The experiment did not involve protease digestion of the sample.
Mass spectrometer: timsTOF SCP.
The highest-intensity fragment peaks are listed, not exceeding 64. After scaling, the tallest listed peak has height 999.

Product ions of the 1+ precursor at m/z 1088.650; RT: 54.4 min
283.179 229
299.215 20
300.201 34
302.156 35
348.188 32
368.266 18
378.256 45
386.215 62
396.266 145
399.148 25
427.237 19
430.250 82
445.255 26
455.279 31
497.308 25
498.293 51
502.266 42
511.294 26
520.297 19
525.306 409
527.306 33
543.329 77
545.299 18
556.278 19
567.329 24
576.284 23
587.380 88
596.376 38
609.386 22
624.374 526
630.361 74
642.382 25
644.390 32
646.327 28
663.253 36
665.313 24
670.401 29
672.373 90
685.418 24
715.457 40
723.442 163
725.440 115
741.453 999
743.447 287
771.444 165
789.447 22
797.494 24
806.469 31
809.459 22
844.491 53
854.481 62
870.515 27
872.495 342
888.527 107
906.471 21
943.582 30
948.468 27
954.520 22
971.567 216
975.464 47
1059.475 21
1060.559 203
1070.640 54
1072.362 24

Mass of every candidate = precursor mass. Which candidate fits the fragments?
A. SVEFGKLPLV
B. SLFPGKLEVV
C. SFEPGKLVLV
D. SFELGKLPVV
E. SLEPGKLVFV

Best fit: B
The matched b and y ions number 1 for A, 11 for B, 2 for C, 2 for D and 3 for E.

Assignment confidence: 99%
Identified fragments: 283.179 -> PGK internal | 302.156 -> FPG internal | 348.188 -> b3 | 396.266 -> PGKL internal | 430.250 -> FPGK internal | 445.255 -> b4 | 502.266 -> b5 | 525.306 -> PGKLE internal | 587.380 -> y5 | 624.374 -> PGKLEV internal | 630.361 -> b6 | 644.390 -> y6 | 715.457 -> a7 | 723.442 -> y7-H2O | 725.440 -> b7-H2O | 741.453 -> y7 | 743.447 -> b7 | 844.491 -> a8 | 854.481 -> b8-H2O | 870.515 -> y8-H2O | 872.495 -> b8 | 888.527 -> y8 | 954.520 -> b9-NH3 | 971.567 -> b9 | 1070.640 -> p-H2O